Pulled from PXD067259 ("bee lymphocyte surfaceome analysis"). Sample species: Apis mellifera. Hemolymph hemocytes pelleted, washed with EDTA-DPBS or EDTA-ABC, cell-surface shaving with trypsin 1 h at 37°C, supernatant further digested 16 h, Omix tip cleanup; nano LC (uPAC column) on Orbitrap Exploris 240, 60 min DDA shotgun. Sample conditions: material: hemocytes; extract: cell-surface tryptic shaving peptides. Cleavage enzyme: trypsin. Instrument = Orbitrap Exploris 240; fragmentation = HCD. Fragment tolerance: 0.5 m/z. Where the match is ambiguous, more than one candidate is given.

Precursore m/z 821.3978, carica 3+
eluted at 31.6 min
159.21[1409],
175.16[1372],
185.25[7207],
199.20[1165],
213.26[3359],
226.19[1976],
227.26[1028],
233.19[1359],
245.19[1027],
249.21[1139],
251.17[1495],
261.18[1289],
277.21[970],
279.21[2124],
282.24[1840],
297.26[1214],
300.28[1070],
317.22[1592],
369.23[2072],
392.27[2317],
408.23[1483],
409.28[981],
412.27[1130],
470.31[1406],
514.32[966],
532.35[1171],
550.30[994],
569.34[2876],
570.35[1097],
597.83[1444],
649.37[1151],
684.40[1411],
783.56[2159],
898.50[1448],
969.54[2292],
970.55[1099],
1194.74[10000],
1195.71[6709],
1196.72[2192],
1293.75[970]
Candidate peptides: {"VIYDEPTTSYVPQADVDVTHGR": "99%"}
Monoisotopic mass: 2461.1761 Da; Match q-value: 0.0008; Organism: Apis mellifera; Observed mass: 2461.172 Da; Order taken from the database: V1-I2, Y3-Y10, P12-Q13, H20-G21
Peaks accounted for:
159.21[1409] <unassigned>,
175.16[1372] <y1>,
185.25[7207] <a2>,
199.20[1165] <unassigned>,
213.26[3359] <b2>,
226.19[1976] <unassigned>,
227.26[1028] <unassigned>,
233.19[1359] <unassigned>,
245.19[1027] <unassigned>,
249.21[1139] <unassigned>,
251.17[1495] <unassigned>,
261.18[1289] <unassigned>,
277.21[970] <unassigned>,
279.21[2124] <unassigned>,
282.24[1840] <unassigned>,
297.26[1214] <unassigned>,
300.28[1070] <unassigned>,
317.22[1592] <unassigned>,
369.23[2072] <y3>,
392.27[2317] <y7^2>,
408.23[1483] <unassigned>,
409.28[981] <unassigned>,
412.27[1130] <unassigned>,
470.31[1406] <y4>,
514.32[966] <unassigned>,
532.35[1171] <unassigned>,
550.30[994] <unassigned>,
569.34[2876] <y5>,
570.35[1097] <y5 M+1>,
597.83[1444] <y11^2>,
649.37[1151] <unassigned>,
684.40[1411] <y6>,
783.56[2159] <y7>,
898.50[1448] <y8>,
969.54[2292] <y9>,
970.55[1099] <y9 M+1>,
1194.74[10000] <y11>,
1195.71[6709] <y11 M+1>,
1196.72[2192] <unassigned>,
1293.75[970] <y12>